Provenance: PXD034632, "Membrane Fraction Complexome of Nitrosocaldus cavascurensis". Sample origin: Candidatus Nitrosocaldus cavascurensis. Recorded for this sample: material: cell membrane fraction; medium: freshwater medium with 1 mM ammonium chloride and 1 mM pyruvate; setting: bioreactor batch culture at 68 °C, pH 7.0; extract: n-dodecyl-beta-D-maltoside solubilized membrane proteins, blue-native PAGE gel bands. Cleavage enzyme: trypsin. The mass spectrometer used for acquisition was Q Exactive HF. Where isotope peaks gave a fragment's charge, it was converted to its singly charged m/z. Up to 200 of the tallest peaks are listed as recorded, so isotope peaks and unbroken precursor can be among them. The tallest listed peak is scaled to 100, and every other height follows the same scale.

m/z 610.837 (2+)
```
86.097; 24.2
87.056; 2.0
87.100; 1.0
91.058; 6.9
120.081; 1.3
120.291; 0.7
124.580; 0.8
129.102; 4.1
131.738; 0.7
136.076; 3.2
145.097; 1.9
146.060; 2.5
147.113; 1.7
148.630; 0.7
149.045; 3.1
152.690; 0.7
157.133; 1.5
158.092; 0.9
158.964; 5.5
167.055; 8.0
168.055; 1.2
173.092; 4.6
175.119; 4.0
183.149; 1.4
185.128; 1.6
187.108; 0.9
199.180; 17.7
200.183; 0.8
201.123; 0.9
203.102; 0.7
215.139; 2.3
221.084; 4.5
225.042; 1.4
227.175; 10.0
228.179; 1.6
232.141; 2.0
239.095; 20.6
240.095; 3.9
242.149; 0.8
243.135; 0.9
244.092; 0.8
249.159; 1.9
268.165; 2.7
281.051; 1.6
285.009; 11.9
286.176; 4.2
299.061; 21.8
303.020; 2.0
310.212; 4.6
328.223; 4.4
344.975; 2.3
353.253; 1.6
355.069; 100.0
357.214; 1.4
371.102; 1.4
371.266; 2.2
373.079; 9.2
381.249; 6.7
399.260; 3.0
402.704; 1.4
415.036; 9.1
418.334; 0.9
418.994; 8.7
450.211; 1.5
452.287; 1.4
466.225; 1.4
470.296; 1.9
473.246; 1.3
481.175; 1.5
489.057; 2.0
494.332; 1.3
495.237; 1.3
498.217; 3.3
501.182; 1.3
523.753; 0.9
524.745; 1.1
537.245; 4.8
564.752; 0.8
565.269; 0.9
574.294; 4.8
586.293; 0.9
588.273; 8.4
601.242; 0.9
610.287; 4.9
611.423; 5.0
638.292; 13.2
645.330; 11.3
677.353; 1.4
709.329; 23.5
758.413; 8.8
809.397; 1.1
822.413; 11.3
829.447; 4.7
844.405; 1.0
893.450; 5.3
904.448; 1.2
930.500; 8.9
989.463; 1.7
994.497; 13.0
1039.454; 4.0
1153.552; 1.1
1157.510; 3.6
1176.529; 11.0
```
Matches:
1) LLTALATSM[+15.9949]QR | almost certain, 99%
Modified residues: oxidation on M9 | Molecular formula: C51H93N15O17S | Monoisotopic mass: 1219.6595 Da | Bond coverage: 8 of 10 | Residues the ladder does not order: M9-Q10
Assignments: y1 +R 175.119, y3 +M[+15.9949]Q 450.211, y4 +S 537.245, y5 +T 638.292, y6 +A 709.329, y7 +L 822.413, y8 +A 893.450, y9 +T 994.497, b2 +LL 227.175, b3 +T 328.223, b4 +A 399.260, y1-NH3 158.092, y4-CH4SO 473.246, y5-CH4SO 574.294, y6-CH4SO 645.330, y7-CH4SO 758.413, y7-H2O^2+ 402.704, y8-CH4SO 829.447, y9-CH4SO 930.500, b3-H2O 310.212, b4-H2O 381.249, b5-H2O 494.332, a2 199.180, a4 371.266, internal-LTA-H2O 268.165, internal-LTA 286.176, internal-TALA 357.214, imm L/I 86.097, imm L/I 13C 87.100, a2 13C 200.183, b2 13C 228.179